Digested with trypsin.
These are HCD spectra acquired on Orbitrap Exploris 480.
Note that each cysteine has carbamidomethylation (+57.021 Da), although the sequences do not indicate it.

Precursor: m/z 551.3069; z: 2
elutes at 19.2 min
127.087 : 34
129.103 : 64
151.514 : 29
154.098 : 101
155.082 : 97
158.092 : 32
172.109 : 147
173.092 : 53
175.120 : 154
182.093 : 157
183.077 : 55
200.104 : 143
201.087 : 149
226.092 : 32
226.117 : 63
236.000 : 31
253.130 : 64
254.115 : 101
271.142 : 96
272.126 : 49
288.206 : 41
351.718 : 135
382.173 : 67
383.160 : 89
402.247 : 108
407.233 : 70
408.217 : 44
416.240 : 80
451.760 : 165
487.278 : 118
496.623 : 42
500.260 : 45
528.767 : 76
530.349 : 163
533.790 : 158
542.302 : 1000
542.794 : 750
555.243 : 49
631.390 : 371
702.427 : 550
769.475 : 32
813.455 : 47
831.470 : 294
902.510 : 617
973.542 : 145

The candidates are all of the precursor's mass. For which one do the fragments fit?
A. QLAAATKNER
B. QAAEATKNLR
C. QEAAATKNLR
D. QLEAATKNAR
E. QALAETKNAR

B; QAAEATKNLR.

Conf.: high
Fragment matches:
542.302	prec-18^2+
542.794	prec-17^2+
902.510	y8
702.427	y6
631.390	y5
831.470	y7
451.760	y8^2+
530.349	y4
182.093	b2-18
175.120	y1
201.087	int. AE
172.109	a2
973.542	y9
200.104	b2
351.718	y6^2+
487.278	y9^2+
402.247	y3
254.115	b3-17
155.082	int. AT-18
271.142	b3
383.160	b4-17
416.240	y7^2+
407.233	y7-18^2+
382.173	b4-18
253.130	b3-18
183.077	b2-17
173.092	int. AT
272.126	int. AAE
555.243	b6-17
813.455	y7-18
288.206	y2
158.092	y1-17